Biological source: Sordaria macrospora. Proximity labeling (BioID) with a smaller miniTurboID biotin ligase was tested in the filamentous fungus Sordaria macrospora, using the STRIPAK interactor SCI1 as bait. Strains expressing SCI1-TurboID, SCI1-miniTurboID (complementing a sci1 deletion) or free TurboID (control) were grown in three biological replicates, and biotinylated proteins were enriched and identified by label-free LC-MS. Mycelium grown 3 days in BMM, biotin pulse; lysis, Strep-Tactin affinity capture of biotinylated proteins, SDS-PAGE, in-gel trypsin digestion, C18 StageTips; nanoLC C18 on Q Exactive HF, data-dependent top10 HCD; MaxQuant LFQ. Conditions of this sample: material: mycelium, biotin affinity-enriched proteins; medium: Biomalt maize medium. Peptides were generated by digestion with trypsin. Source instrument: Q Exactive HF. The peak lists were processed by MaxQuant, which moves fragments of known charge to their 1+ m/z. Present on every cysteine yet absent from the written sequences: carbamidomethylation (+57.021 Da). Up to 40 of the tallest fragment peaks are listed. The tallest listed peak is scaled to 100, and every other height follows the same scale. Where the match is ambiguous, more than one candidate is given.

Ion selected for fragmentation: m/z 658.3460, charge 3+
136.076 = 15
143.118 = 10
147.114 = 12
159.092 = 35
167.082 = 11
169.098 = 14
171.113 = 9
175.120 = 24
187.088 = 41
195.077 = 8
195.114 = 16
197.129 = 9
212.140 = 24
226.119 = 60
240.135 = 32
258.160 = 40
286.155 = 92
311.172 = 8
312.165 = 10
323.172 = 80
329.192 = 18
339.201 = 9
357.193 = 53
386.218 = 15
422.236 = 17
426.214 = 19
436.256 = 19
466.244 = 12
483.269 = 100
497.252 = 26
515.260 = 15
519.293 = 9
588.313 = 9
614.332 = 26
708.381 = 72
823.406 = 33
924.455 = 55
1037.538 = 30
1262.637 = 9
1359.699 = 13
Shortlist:
  VWAVSAPPQLTS[Formyl]PQPGPGR 0.90
Calculated monoisotopic mass: 1972.0167 Da
Precursor error: -0.2 ppm
Share of listed intensity explained: 77%
Cleavages seen: 12 of 18
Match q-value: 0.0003
Species: Sordaria macrospora
Neutral mass: 1972.016 Da
Peak labels:
143.118	internal-AV-CO
159.092	Imm-W
169.098	internal-AP
171.113	internal-AV
175.120	y1
195.114	internal-PP
226.119	internal-PQ
258.160	a2
286.155	b2
312.165	y3-NH3
323.172	internal-PPQ
329.192	y3
339.201	internal-PQL
357.193	b3
386.218	y4
436.256	internal-PPQL
466.244	y5-NH3
483.269	y5
614.332	b6
708.381	y7
823.406	y8
924.455	y9
1037.538	y10
1262.637	y12
1359.699	y13